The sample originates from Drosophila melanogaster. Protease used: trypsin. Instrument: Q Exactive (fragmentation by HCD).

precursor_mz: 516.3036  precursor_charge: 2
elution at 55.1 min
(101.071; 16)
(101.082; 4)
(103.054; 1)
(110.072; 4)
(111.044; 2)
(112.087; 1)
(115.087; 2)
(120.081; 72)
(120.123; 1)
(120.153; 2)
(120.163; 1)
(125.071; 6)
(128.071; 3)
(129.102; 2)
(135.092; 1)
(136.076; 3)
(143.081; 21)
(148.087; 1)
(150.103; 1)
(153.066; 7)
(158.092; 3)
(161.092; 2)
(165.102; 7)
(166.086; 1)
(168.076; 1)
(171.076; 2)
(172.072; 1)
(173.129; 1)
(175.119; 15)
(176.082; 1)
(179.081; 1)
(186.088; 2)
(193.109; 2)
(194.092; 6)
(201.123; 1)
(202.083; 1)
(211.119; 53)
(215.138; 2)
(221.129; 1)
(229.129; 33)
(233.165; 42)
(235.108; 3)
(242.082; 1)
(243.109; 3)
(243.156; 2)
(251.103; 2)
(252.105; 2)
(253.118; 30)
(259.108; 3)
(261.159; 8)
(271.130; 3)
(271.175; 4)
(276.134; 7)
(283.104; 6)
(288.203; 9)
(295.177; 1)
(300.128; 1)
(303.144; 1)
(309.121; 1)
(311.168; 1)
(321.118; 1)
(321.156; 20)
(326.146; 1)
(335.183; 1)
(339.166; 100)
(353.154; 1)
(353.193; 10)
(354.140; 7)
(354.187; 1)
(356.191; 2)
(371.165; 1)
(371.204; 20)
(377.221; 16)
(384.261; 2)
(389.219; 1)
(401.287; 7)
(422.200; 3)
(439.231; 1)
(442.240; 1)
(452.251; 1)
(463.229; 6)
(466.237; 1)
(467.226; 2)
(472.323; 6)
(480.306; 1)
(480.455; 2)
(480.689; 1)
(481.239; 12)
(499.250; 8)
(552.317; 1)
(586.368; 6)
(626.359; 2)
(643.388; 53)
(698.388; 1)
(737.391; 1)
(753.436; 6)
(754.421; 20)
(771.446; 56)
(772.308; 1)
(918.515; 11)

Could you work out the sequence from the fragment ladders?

The precursor at m/z 516.3036, charge 2+, has a neutral mass of 1030.593 Da.

y series, C-terminal end first, starting from the mass of water plus a proton (19.018):
y1 175.119: +156.101 = R
y2 288.203: +113.084 = L/I
y3 401.287: +113.084 = L/I
y4 472.323: +71.036 = A
y5 586.368: +114.045 = N
y6 643.388: +57.020 = G
y7 771.446: +128.058 = Q
y8 918.515: +147.069 = F
Remainder from the last y ion to MH+: 113.08 = L/I

b ladder (N-terminus first), start = proton (1.007):
b2 261.159: +260.152 = a mass that would fit F + L/I
b3 389.219: +128.060 = Q

It matches LFQGNALLR, which is 1030.592 Da by calculation. The mass differences alone cannot distinguish L from I.

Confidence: firm, 99%
Marked peaks:
- Imm-Q, 101.071
- Imm-R-NH3, 112.087
- Imm-F, 120.081
- y1-NH3, 158.092
- GN internal, 172.072
- y1, 175.119
- QG internal, 186.088
- a2, 233.165
- GNA internal, 243.109
- b2, 261.159
- y2-NH3, 271.175
- FQ internal, 276.134
- y2, 288.203
- QGN internal, 300.128
- GNAL internal, 356.191
- QGNA internal, 371.165
- b3-H2O, 371.204
- y3-NH3, 384.261
- b3, 389.219
- y3, 401.287
- y4, 472.323
- y5, 586.368
- y6-NH3, 626.359
- y6, 643.388
- y7-NH3, 754.421
- y7, 771.446
- y8, 918.515